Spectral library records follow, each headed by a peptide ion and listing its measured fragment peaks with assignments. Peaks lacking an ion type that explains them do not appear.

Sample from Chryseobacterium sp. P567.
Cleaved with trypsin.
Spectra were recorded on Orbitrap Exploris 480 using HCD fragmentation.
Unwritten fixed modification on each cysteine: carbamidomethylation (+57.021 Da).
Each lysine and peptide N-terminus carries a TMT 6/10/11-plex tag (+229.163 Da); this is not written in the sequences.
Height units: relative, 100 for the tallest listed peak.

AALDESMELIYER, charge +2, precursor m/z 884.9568
[
136.076: 31 (immonium Y),
175.119: 36 (y1),
230.170: 100 (tag ion),
273.214: 10 (a1),
301.208: 27 (b1),
372.246: 22 (b2),
600.354: 24 (b4),
693.389: 17 (y5),
816.422: 17 (b6),
875.951: 16 (p-H2O²⁺),
1040.505: 13 (y8),
1076.517: 29 (b8),
1169.551: 22 (y9),
1189.587: 15 (b9),
1284.568: 18 (y10),
1397.654: 11 (y11),
1468.691: 16 (y12)
]
Certainty: 99%

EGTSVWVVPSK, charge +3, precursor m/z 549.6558
[
157.097: 2 (int(PS-CO)),
159.092: 57 (immonium W),
185.092: 1 (int(PS)),
230.170: 8 (tag ion),
258.160: 3 (int(VW-CO)),
280.684: 26 (y3²⁺),
286.155: 3 (int(VW)),
359.213: 2 (b1),
376.276: 17 (y1),
463.308: 27 (y2),
517.282: 4 (b3),
542.350: 3 (y3-H2O),
560.360: 100 (y3),
586.303: 5 (b4-H2O),
604.314: 20 (b4),
659.429: 13 (y4),
675.387: 12 (a5),
685.371: 6 (b5-H2O),
703.382: 69 (b5),
758.497: 2 (y5),
861.466: 7 (a6),
889.460: 47 (b6),
960.533: 2 (a7),
988.529: 15 (b7),
1087.599: 2 (b8)
]
Certainty: 99%